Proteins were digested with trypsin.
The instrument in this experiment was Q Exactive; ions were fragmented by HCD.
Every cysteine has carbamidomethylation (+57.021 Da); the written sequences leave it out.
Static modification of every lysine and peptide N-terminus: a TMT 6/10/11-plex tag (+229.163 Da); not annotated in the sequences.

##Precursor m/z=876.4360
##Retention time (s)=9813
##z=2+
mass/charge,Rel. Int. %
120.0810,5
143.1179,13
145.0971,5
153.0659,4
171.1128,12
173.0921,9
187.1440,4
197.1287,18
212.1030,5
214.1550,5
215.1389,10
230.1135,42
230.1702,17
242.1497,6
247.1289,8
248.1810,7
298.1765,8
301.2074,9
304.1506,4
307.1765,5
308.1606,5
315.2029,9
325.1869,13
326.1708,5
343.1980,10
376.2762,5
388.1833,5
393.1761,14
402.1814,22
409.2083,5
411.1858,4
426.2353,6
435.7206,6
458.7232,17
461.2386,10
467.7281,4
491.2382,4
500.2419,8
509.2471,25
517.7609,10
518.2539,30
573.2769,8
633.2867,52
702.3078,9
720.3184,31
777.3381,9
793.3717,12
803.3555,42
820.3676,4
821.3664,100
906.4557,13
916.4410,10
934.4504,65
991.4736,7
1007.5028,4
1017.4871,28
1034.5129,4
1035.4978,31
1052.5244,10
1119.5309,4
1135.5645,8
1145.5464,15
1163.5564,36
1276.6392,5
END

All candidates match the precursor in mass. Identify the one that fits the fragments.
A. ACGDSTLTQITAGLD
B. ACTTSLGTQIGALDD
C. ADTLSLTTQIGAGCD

Best fit: A
Matched fragment ions of the b and y series: 12 for A, 2 for B and 2 for C.

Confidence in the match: almost certain, 99%
Identified fragments: y2 = 247.1289; y3 = 304.1506; b1 = 301.2074; b2 = 461.2386; b3 = 518.2539; b4 = 633.2867; b5 = 720.3184; b6 = 821.3664; b7 = 934.4504; b8 = 1035.4978; b9 = 1163.5564; b10 = 1276.6392; b5-H2O = 702.3078; b6-H2O = 803.3555; b7-H2O = 916.4410; b8-H2O = 1017.4871; b9-H2O = 1145.5464; a6 = 793.3717; a7 = 906.4557; a8 = 1007.5028; a9 = 1135.5645; internal GL-CO = 143.1179; internal TA-CO = 145.0971; internal GL = 171.1128; internal TA = 173.0921; internal TL-CO = 187.1440; internal TL-H2O = 197.1287; internal TQ-H2O = 212.1030; internal QI-CO = 214.1550; internal TL = 215.1389; internal TQ = 230.1135; internal QI = 242.1497; internal LTQ-H2O = 325.1869; internal LTQ = 343.1980; tag ion = 230.1702